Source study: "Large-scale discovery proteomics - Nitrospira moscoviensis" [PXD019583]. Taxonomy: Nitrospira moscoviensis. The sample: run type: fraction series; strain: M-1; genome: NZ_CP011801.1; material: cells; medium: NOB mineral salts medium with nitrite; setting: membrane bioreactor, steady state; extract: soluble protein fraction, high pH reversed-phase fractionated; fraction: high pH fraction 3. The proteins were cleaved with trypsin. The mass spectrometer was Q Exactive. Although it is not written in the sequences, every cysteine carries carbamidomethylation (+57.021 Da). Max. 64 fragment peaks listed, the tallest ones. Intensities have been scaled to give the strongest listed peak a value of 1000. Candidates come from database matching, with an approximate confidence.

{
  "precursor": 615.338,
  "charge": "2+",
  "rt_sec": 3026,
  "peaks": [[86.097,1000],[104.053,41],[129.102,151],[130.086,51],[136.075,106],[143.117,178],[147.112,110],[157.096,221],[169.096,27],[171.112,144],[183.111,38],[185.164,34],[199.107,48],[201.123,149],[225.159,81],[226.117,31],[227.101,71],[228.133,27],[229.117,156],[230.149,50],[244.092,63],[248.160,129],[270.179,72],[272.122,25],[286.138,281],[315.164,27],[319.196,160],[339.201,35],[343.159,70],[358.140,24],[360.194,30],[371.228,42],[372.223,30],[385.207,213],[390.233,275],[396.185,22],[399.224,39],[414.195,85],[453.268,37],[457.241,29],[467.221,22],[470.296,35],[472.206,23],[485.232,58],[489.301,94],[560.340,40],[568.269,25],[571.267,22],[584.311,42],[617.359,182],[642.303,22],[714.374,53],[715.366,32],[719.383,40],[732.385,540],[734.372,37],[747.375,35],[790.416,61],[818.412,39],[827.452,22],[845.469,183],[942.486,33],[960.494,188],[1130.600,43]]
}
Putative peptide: VGLDLN[Deamidated]GAVAATK, 99%
Chemical formula: C53H92N14O19
Explained intensity: 79%
Bonds covered: 12 of 12
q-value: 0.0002
Source protein: ATP-citrate lyase, beta subunit (aclB, A0A0K2G827)
Peaks accounted for: {"y1 +K": 147.112, "y2 +T": 248.160, "y3 +A": 319.196, "y4 +A": 390.233, "y5 +V": 489.301, "y6 +A": 560.340, "y7 +G": 617.359, "y8 +N[Deamidated]": 732.385, "y9 +L": 845.469, "y10 +D": 960.494, "y12 +GL": 1130.600, "b2 +VG": 157.096, "b3 +L": 270.179, "b4 +D": 385.207, "y1-17": 130.086, "y2-18": 230.149, "y4-18": 372.223, "y8-18": 714.374, "y9-18": 827.452, "y10-18": 942.486, "a2": 129.102, "int GL-28": 143.117, "int GL": 171.112, "int LD-28": 201.123, "int GAV": 228.133, "int LD": 229.117, "int N[Deamidated]GA": 244.092, "int GLD": 286.138, "int N[Deamidated]GAV": 343.159, "int GLDL": 399.224, "imm L/I": 86.097}